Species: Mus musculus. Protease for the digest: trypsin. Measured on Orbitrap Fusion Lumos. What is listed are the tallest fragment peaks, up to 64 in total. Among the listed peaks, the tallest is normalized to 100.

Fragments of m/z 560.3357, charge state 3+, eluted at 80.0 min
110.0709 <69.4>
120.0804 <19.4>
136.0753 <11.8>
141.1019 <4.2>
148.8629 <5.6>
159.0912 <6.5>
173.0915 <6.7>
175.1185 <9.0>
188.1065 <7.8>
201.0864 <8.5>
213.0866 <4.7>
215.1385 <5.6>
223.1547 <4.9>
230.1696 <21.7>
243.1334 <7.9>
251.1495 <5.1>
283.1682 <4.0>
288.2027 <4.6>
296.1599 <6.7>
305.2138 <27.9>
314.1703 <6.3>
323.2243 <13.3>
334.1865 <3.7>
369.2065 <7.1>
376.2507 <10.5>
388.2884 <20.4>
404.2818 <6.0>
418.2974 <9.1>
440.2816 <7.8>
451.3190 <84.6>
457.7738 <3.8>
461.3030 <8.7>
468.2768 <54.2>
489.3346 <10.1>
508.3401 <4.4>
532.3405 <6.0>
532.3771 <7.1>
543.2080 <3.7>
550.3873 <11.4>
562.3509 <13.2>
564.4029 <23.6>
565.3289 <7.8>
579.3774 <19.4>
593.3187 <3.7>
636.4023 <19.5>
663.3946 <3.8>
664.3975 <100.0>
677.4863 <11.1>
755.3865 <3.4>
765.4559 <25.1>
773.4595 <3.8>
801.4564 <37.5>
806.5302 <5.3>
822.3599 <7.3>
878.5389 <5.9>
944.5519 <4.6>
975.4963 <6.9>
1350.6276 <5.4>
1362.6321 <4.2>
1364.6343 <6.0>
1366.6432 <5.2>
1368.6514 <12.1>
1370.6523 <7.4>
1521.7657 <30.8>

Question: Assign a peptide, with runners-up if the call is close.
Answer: (tmtpro)-YPVHLWQK(tmtpro) (99%)

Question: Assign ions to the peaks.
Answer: 664.3975 b3, 451.3190 y1, 110.0709 immonium H, 468.2768 b1, 801.4564 b4, 305.2138 cleaved tag, 765.4559 y3, 636.4023 a3, 579.3774 y2, 562.3509 y2-NH3, 136.0753 immonium Y, 440.2816 a1, 565.3289 b2, 159.0912 immonium W, 878.5389 y4, 251.1495 int. HL, 223.1547 int. HL-CO, 457.7738 b5++, 773.4595 a4, 334.1865 int. PVH

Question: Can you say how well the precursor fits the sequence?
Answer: m/z calculated: 560.3357. Resulting error: 0.0 ppm.

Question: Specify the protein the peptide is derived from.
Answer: Large ribosomal subunit protein bL28m (Mrpl28, Q9D1B9), residues 6 to 13.

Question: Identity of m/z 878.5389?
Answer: m/z 878.5389, ion y4, the last 4 residues (LWQK), charge 1+.